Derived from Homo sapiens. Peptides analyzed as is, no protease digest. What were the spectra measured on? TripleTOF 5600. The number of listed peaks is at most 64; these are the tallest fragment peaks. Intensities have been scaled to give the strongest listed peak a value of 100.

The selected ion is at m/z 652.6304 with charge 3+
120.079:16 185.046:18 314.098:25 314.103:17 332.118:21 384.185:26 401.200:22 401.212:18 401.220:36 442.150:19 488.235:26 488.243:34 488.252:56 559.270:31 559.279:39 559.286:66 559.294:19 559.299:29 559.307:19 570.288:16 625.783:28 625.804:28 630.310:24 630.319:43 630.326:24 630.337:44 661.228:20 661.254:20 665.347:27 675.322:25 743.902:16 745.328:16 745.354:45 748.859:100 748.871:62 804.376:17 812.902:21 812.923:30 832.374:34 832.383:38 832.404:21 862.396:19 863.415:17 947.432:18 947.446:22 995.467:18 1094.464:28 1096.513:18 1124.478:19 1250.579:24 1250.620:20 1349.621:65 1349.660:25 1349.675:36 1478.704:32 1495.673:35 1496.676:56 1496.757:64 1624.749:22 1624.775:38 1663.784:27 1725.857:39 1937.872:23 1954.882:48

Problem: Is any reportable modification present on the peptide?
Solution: No modification to report.

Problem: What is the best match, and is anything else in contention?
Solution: DDTQFVRFDSDAASPRE
Confidence: confident, 99%
Close rivals: none

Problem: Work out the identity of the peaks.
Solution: y3 401.212, y4 488.243, y5 559.286, y6 630.319, y7 745.354, y8 832.383, y9 947.432, y10 1094.464, y11 1250.579, y11^2 625.783, y12 1349.660, y12^2 675.322, y13 1496.676, y13^2 748.859, y14 1624.775, y14^2 812.902, y15 1725.857, y15^2 863.415, b3 332.118, b7 862.396, b9 1124.478, y3-17 384.185, y13-18 1478.704, y14-17^2 804.376, b3-18 314.098, b4-18 442.150, a9 1096.513, imm(F) 120.079

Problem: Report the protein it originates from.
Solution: HLA class I histocompatibility antigen, B alpha chain (HLA-B, P01889), residues 53 to 69.

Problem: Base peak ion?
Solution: That's y13^2 at m/z 748.859, in other words the last 13 residues (FVRFDSDAASPRE), charge 2+.

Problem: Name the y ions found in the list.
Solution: y3, y4, y5, y6, y7, y8, y9, y10, y11, y12, y13, y14 and y15.